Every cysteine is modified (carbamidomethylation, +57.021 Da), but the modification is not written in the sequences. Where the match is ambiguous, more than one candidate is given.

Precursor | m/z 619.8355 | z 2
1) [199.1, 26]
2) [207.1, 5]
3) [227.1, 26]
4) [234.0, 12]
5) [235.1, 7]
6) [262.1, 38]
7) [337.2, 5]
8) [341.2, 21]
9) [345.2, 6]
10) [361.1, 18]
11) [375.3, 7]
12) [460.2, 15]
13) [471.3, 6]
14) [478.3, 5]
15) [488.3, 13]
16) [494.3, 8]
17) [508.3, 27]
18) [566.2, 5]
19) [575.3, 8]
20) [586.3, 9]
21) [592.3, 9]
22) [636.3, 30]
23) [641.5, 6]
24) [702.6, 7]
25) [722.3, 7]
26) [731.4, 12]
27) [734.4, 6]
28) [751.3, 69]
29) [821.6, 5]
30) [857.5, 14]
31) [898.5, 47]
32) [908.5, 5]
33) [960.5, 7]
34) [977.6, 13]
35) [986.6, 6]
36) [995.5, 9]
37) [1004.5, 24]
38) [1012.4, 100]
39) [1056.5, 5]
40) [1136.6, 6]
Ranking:
1) LLNFDQFVSR	almost certain, 99%
PTMs: none
Formula: C57H87N15O16
Precursor error: +8.8 ppm
Intensity explained: 76%
Order not fixed by the main ion series: S9-R10
Fragment assignments:
262.1: y2
361.1: y3
508.3: y4
636.3: y5
751.3: y6
898.5: y7
1012.4: y8
227.1: b2
341.2: b3
488.3: b4
731.4: b6
977.6: b8
734.4: y6-NH3
995.5: y8-NH3
471.3: b4-NH3
586.3: b5-NH3
960.5: b8-NH3
199.1: a2
460.2: a4
575.3: a5

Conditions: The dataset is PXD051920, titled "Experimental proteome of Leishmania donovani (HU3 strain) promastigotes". The sample comes from Leishmania donovani. Sample details: strain: HU3; material: promastigote cells; time: mid-logarithmic growth phase; medium: RPMI with 10% fetal bovine serum and hemin. Protease used: trypsin. Acquired on LTQ Orbitrap Velos. Expect fragment mass errors of up to 0.5 m/z.